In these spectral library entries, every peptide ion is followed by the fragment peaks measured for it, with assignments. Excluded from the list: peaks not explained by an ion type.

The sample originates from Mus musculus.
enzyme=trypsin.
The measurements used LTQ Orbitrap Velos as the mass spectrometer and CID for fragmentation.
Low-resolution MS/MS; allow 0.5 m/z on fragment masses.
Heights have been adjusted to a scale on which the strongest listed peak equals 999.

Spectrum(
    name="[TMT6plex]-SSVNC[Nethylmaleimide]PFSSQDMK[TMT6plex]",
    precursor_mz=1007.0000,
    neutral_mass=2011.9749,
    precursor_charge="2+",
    mz=np.array([1506.60,507.34,1168.56,998.10,1510.56,845.42,1396.54,1507.57,617.34,924.42,817.36,837.49,1089.52,376.23,1637.68,1169.54,1696.73,508.44,1176.51,404.25,622.43,1061.54,1511.61,503.30,1489.67,1263.59,750.44,1391.58,475.35,1397.65,846.36,1638.66]),
    h=np.array([999,622,572,335,320,305,223,214,192,187,183,148,139,135,132,125,112,108,102,93,92,90,86,85,74,73,72,71,68,67,58,55]),
    ion=["b11","y2","y8","parent-H2O^2+","y10","b5","y9","b11 isotope","b4","y6","a5","y5","b7","y1 or a2","b12","y8 isotope","y12","y2 isotope","b8","b2","y3","a7","y10 isotope","b3","b11-NH3","b9","y4","b10","a3","y9 isotope","b5 isotope","b12 isotope"]
)
Certainty: near certain, 99%